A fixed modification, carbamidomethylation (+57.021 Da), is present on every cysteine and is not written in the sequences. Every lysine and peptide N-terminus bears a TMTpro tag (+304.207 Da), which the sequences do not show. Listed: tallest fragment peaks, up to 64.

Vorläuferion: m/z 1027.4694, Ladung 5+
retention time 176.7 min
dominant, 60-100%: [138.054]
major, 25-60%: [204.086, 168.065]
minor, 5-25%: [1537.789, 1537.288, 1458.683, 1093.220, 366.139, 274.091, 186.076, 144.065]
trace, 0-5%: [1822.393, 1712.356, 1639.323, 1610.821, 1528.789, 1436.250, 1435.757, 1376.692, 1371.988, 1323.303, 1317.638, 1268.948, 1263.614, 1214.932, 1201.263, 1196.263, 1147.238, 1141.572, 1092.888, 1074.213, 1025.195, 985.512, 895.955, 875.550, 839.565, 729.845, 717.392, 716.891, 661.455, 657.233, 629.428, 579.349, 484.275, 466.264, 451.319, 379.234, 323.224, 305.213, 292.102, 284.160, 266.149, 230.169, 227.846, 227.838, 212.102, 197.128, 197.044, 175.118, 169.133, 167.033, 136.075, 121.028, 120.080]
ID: unidentified
Precursor neutral mass: 5132.311 Da

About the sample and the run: organism=Homo sapiens. Sample conditions: method: TMTpro 18-plex, Orbitrap HCD MS2. enzyme=trypsin. The fragments were produced by HCD.